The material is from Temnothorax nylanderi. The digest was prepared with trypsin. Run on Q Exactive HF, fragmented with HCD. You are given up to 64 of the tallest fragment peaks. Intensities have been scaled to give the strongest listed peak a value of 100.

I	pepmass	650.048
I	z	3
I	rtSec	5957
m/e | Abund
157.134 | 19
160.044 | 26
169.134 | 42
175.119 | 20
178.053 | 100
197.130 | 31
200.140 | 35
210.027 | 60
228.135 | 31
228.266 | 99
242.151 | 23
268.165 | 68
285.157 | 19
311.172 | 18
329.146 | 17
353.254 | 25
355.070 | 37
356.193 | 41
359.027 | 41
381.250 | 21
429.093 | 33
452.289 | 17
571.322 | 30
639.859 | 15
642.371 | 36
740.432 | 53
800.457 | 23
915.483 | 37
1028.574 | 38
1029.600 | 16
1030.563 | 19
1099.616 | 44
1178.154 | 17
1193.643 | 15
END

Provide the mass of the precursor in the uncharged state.
1947.122 Da; that is (m/z − 1.00728) times 3.

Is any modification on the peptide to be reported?
None to report.

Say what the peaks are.
175.119 (y1) | 242.151 (b3) | 268.165 (int PVA) | 285.157 (int GIN) | 356.193 (b4) | 381.250 (int IPVA) | 452.289 (int PVAIA) | 571.322 (y5) | 642.371 (y12²⁺) | 740.432 (y14²⁺) | 800.457 (y7) | 915.483 (y8) | 1028.574 (y9) | 1099.616 (y10)

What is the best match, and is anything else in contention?
AGINIPVAIALDTKGPEIR
Certainty: firm, 99%

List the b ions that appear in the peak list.
b3 and b4.

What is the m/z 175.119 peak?
mz=175.119; ion=y1; description=the last residue (R), charge 1+